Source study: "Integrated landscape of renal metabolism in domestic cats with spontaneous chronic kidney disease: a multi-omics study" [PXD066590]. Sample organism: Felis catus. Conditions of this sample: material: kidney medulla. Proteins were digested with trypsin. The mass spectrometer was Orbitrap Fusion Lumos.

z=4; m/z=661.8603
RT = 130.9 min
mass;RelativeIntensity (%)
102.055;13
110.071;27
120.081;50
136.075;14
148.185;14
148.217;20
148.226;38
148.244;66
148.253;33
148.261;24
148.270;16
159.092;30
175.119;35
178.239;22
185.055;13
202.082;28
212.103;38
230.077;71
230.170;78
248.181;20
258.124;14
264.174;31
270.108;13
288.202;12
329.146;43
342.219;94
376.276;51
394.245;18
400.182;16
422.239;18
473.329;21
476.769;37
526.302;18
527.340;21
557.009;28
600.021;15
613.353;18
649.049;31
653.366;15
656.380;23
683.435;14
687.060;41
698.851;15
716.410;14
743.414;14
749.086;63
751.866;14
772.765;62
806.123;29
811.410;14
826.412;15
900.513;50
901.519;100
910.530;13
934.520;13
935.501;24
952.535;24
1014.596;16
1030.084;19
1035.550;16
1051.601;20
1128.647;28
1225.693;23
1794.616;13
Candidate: NDVAWNFEK(tmt)FLVGPDGVPVRR (0.99)
Calculated mass: 2643.4124 Da
Mass error: -0.1 ppm
Backbone bonds with an ion: 13 of 20
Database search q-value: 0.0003
Protein: Glutathione peroxidase (GPX1, A0ABI7ZUJ8)
Protein positions: 160-180
Protein's organism: Felis catus
Observed mass: 2643.412 Da
Order taken from the database: N1-D2, F10-L11, G13-D15, G16-V17, P18-R20
Assignments: y1 (175.119), y4 (527.340), y4^2 (264.174), y6 (683.435), y6^2 (342.219), y9 (952.535), y9^2 (476.769), y10 (1051.601), y10^2 (526.302), y12^2 (656.380), y13^3 (557.009), y14^3 (600.021), y15^3 (649.049), y16^2 (1030.084), y16^3 (687.060), y17^3 (749.086), y18^3 (772.765), b2 (230.077), b3 (329.146), b4 (400.182), y9-H2O (934.520), y9-NH3 (935.501), a2 (202.082), int(AW) (258.124), int(GPD) (270.108), immonium E (102.055), immonium F (120.081), immonium W (159.092), intact tag (230.170)